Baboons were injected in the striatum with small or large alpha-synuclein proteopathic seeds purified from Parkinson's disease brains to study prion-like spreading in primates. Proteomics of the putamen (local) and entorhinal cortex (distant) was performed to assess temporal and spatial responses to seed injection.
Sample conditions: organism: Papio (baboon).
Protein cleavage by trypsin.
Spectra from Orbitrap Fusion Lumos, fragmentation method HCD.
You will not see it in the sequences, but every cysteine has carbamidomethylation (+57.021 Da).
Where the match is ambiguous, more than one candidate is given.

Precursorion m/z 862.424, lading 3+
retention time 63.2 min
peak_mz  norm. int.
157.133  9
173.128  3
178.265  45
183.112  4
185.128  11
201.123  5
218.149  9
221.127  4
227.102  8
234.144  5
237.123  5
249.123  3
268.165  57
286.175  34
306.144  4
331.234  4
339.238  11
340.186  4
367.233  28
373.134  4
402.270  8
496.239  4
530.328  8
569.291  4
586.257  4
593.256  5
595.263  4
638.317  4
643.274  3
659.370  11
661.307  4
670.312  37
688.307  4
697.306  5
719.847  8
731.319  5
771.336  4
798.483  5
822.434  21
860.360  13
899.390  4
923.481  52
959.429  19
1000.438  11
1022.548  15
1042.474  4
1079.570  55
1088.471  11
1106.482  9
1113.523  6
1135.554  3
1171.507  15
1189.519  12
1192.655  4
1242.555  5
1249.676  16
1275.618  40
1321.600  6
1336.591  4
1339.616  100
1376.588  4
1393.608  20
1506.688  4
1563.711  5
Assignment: KTEEAGDEVETFGLGVTYEQALAK (confidence 99%)
Chemical formula: C113H177N27O42
Monoisotopic mass: 2584.2544 Da
Intensity explained: 42%
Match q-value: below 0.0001
Protein match: Microtubule-associated protein (MAP2, A0A8I5R684)
Assignments:
201.123	y2-NH3
218.149	y2
221.127	internal TF-CO
249.123	internal TF
306.144	internal TFG
331.234	y3
373.134	internal EAGD
402.270	y4
530.328	y5
586.257	b11-H2O++
595.263	b11++
659.370	y6
688.307	b13-H2O++
697.306	b13++
731.319	b7
822.434	y7
860.360	b8
923.481	y8
959.429	b9
1022.548	y9
1079.570	y10
1088.471	b10
1171.507	b11-H2O
1189.519	b11
1192.655	y11
1249.676	y12
1336.591	b12
1376.588	b13-NH3
1393.608	b13
1506.688	b14
1563.711	b15
Likely co-fragmented peptide: ALTVPELTQQM[Oxidation]FDSK, charge 2, m/z 862.43; its peaks: b2 185.128, y2 234.144, b3 286.175, y4 496.239, y5 643.274, y6 771.336, y7 899.390, y8 1000.438, y9 1113.523, y11 1339.616